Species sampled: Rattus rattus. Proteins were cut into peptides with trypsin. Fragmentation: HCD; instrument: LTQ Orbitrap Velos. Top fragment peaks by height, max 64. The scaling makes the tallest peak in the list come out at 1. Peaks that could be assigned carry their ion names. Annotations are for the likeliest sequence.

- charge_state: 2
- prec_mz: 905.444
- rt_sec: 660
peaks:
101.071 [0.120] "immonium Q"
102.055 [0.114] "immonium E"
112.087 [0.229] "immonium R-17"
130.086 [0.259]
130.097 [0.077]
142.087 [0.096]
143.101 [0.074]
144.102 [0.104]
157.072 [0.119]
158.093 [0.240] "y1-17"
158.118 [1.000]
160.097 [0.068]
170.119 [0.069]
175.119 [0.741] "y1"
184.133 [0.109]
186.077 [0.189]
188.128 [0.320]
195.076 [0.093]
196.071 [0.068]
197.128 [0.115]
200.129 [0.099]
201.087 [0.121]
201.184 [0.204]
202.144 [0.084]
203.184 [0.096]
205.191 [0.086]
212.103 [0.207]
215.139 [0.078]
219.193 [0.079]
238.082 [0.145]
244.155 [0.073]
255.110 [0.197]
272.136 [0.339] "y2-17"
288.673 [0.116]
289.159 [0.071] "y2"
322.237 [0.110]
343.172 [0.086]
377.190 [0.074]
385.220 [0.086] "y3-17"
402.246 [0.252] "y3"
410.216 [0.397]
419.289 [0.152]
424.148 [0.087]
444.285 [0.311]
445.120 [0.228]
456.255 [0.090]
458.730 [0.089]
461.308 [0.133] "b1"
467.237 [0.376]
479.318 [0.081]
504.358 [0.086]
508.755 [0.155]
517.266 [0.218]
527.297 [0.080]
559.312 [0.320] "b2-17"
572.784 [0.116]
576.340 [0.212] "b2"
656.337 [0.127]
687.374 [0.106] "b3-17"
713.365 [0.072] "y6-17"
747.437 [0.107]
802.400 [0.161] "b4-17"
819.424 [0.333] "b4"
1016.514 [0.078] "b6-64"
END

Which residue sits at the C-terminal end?
R (arginine).

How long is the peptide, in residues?
The peptide is 12 residues long.

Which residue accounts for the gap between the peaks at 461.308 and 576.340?
The distance between the peaks is 115.032, which fits the residue mass of aspartate (D), 115.027.

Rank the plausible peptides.
[+304.2054]-RDQDNM[+15.9949]QAELNR - confident

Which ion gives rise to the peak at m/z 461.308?
The signal at m/z 461.308 corresponds to b1, namely the first residue (R), charge 1+.